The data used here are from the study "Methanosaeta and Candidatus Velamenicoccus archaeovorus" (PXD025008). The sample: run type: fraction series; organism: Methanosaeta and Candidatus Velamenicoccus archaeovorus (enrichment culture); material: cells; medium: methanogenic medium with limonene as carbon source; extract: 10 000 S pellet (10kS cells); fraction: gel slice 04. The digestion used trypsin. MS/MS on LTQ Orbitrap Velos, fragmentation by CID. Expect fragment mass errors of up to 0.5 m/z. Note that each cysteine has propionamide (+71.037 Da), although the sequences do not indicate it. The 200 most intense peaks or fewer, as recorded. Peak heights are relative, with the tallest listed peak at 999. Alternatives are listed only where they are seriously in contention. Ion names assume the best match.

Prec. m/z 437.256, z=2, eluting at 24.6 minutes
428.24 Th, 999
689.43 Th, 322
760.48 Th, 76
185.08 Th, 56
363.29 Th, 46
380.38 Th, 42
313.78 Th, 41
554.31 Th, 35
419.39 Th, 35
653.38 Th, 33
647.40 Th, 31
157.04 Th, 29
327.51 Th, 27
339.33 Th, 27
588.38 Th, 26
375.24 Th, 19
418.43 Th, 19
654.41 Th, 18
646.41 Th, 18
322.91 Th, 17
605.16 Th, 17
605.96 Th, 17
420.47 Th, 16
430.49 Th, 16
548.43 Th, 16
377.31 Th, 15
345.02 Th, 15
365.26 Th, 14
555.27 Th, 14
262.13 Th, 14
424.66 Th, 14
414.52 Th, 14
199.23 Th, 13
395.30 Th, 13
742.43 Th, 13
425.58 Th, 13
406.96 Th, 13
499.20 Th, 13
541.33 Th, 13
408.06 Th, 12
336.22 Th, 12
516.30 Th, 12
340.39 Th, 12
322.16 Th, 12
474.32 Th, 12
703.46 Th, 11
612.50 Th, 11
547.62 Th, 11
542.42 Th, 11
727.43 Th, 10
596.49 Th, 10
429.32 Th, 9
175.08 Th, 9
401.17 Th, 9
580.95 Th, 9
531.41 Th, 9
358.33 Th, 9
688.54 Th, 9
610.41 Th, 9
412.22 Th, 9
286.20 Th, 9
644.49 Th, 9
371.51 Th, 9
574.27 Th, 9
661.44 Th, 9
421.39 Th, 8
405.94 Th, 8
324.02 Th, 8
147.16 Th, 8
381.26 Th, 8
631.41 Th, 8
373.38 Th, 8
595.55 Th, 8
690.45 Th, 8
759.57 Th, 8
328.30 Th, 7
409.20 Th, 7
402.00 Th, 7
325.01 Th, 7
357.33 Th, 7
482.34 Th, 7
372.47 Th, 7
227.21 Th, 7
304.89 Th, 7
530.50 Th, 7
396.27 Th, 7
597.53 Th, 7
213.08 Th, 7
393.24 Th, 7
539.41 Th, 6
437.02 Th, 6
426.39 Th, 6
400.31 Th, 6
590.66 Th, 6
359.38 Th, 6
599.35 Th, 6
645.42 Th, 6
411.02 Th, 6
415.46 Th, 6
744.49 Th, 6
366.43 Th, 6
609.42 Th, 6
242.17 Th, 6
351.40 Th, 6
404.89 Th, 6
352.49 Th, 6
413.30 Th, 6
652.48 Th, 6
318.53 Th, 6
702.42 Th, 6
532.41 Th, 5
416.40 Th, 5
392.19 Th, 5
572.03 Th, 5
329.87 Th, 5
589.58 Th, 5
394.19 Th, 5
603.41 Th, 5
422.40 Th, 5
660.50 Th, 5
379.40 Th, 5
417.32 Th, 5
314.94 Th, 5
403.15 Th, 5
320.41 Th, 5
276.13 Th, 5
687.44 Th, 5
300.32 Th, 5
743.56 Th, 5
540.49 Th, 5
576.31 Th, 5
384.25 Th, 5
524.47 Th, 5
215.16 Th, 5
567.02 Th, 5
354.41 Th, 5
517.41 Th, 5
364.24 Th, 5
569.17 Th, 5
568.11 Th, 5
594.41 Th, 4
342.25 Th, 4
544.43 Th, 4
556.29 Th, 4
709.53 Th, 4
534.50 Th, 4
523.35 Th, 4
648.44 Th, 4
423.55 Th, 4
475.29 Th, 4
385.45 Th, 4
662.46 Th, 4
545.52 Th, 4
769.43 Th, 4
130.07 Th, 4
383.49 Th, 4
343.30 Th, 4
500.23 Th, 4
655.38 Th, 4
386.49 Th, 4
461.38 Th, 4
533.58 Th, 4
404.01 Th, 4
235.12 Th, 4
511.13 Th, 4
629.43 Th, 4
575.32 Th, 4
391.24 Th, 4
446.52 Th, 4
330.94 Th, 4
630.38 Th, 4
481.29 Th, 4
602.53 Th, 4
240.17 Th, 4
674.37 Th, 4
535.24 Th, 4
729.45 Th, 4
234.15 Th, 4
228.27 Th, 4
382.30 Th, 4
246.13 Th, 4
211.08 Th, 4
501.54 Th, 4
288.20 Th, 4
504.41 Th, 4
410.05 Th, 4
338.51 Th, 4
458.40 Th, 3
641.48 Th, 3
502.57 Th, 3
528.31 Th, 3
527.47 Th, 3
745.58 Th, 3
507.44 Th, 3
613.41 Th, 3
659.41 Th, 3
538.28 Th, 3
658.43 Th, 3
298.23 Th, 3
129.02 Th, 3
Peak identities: 428.24: p-H2O++, 689.43: y6, 760.48: y7, 185.08: b2, 157.04: a2, 588.38: y5, 690.45: y6 13C, 589.58: y5 13C
Top candidate: IATNVLDK [0.99]
Chemical formula: C38H68N10O13; Calculated mass: 872.4967 Da; Intensity explained: 49%; Measured neutral mass: 872.497 Da; Order not shown by the fragments: N4-K8